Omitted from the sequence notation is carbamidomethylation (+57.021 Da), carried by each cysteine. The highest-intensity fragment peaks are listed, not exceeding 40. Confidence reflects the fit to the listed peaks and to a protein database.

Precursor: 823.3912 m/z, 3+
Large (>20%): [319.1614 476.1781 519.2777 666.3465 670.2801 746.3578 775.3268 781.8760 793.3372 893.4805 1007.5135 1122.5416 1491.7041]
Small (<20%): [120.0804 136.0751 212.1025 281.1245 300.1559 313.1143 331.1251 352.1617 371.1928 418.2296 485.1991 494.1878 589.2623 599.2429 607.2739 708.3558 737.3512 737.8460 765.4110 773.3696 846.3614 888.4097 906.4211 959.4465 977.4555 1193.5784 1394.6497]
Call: DGGTYIDAIAPGGSADNAGVFTVGDK
Reliability: firm
Lower-ranked matches: none found
Modifications: none
Calculated mass: 2467.1503 Da
Explained intensity: 91%
Source protein: Uroporphyrin-III C-methyltransferase (KIW84_071672, A0A9D4VL64)
Protein positions: 143-168
Order taken from the database: D1-T4, D7-A8, G12-S14, A18-G19, G24-K26
Ion assignments: 120.0804 (immonium F), 136.0751 (immonium Y), 212.1025 (int(PGG)), 300.1559 (int(IDA)), 313.1143 (b4-H2O), 319.1614 (y3), 331.1251 (b4), 371.1928 (int(DAIA)), 418.2296 (y4), 476.1781 (b5-H2O), 485.1991 (int(PGGSAD)), 494.1878 (b5), 519.2777 (y5), 589.2623 (b6-H2O), 607.2739 (b6), 666.3465 (y6), 737.3512 (y16-H2O^2+), 737.8460 (y16-NH3^2+), 746.3578 (y16^2+), 765.4110 (y7), 773.3696 (y17-NH3^2+), 775.3268 (b8-H2O), 781.8760 (y17^2+), 793.3372 (b8), 888.4097 (b9-H2O), 893.4805 (y9), 906.4211 (b9), 959.4465 (b10-H2O), 977.4555 (b10), 1007.5135 (y10), 1122.5416 (y11), 1193.5784 (y12), 1394.6497 (y15), 1491.7041 (y16)

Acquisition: Biological source: Lathyrus oleraceus. The sample: material: chloroplast membrane fraction; extract: sucrose gradient membrane fraction, in-gel tryptic digest. Digestion was done with trypsin. Acquired on Orbitrap Eclipse.